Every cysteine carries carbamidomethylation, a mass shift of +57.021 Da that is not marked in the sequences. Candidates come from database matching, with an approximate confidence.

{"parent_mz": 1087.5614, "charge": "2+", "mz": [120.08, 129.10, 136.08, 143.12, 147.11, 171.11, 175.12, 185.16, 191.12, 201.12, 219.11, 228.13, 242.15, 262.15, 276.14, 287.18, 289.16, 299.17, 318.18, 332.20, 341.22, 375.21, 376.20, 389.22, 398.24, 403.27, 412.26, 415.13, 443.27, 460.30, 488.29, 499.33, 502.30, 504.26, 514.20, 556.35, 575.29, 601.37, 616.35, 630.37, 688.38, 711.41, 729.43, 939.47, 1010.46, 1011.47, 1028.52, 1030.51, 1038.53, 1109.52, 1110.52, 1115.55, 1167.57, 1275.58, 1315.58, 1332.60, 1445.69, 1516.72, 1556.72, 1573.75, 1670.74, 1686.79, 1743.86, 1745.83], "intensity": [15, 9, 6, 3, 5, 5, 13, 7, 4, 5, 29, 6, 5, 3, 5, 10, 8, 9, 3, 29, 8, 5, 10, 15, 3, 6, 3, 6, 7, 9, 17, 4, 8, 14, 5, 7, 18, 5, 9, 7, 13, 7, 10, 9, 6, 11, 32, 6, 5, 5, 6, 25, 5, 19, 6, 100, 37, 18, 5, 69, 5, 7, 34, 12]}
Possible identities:
- FALVGIGAIGCSPNELAQNSR: 98%
PTMs: only the fixed ones
Molecular formula: C93H152N28O30S
Matched intensity: 71%
Residues whose order the peaks leave open: F1-A2, P13-E15
Assigned peaks:
imm. F 120.08
int(GI-CO) 143.12
int(GI) 171.11
y1 175.12
a2 191.12
b2 219.11
int(GIG) 228.13
int(IGA) 242.15
y2 262.15
int(GIGA) 299.17
b3 332.20
int(ALVG) 341.22
y3 376.20
b5 488.29
y4 504.26
y5 575.29
b6 601.37
y6 688.38
b8-H2O 711.41
b8 729.43
y9 1028.52
y10 1115.55
y11 1275.58
y12-NH3 1315.58
y12 1332.60
y13 1445.69
y14 1516.72
y15-NH3 1556.72
y15 1573.75
y17 1743.86

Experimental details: Sample: Arabidopsis thaliana. Conditions of this sample: strain: Col-0; genotype: wild type; material: seedlings (cotyledons); treatment: lincomycin; time: 6 days after sowing; extract: soluble protein fraction. Proteins were cut into peptides with trypsin. Recorded on Q Exactive.